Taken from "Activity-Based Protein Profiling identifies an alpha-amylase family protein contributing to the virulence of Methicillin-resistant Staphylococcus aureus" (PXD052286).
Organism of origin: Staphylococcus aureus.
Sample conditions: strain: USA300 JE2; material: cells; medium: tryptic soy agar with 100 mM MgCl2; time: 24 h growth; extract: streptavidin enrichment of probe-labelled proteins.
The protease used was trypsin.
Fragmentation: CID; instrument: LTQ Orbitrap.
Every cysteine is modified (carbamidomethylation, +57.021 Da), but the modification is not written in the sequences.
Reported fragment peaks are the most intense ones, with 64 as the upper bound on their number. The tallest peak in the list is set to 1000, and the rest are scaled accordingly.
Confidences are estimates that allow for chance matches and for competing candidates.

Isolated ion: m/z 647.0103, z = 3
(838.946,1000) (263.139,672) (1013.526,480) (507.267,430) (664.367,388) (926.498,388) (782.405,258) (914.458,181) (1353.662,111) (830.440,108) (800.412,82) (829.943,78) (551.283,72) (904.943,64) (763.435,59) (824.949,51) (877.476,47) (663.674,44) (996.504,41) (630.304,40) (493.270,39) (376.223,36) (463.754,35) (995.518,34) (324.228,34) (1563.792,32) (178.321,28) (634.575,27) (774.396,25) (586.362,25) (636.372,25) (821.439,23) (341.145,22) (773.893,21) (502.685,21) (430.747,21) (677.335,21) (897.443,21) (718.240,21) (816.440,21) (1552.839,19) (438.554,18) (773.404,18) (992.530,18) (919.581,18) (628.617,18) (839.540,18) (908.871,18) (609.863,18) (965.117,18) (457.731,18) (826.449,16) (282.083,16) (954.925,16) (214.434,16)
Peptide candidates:
* ITQGTEGLNVPNEPIIPF - 0.90
Monoisotopic mass: 1938.0098 Da
Mass error: -0.4 ppm
Intensity explained: 54%
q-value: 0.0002
Neutral mass: 1938.009 Da
Specificity: one end was not made by the enzyme
Fragment matches:
263.139	y2
324.228	internal PII
341.145	internal PNE
376.223	y3
551.283	internal PNEPI
586.362	y5
630.304	b6
664.367	internal PNEPII
782.405	b8-H2O
800.412	b8
914.458	b9
926.498	y8
995.518	b10-H2O
996.504	b10-NH3
1013.526	b10
1353.662	b13
1563.792	b15